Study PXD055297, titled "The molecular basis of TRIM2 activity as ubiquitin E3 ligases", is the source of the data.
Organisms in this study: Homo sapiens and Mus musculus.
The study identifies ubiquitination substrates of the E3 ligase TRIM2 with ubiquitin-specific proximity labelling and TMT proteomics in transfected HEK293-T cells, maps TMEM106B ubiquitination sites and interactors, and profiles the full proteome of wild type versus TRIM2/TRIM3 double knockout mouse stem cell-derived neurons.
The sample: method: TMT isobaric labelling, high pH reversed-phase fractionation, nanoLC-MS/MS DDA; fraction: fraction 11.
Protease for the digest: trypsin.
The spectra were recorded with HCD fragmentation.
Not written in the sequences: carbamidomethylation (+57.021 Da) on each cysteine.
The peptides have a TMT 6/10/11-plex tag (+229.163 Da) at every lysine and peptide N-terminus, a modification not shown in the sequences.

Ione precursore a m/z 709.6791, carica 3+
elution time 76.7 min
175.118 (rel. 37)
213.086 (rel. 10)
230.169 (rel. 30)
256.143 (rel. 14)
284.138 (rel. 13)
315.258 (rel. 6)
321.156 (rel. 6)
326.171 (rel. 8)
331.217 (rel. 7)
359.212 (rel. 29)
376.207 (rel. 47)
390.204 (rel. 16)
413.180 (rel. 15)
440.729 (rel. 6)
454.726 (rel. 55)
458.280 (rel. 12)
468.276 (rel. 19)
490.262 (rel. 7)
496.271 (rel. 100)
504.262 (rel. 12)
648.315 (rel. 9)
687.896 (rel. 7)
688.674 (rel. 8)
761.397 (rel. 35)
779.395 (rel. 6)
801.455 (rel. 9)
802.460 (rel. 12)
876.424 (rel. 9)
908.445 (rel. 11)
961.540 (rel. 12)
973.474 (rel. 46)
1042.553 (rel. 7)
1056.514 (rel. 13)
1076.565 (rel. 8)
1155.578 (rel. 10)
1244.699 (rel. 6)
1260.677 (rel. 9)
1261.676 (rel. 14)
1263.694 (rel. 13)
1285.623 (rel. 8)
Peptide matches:
1) EHPWEVM[+15.9949]PDLYFYR, 99%
Modified residues: oxidation on M7; Elemental formula: C98[13C]4H140N21[15N]O26S; Calculated mass: 2126.0134 Da; Error: +1.0 ppm; Explained intensity: 73%; Precursor neutral mass: 2126.015 Da
Fragment ions:
  496.271 b2
  454.726 b5++
  973.474 y7
  175.118 y1
  761.397 y5
  230.169 tag ion
  359.212 b1
  468.276 a2
  390.204 b4++
  413.180 internal PWE
  256.143 internal PW-CO
  284.138 internal PW
  1056.514 y8-CH4SO
  504.262 b6++
  908.445 b5
  213.086 internal PD
  1155.578 y9-CH4SO
  876.424 y6
  648.315 y4
  326.171 internal PDL
  331.217 a1
  779.395 b4
  321.156 y2-NH3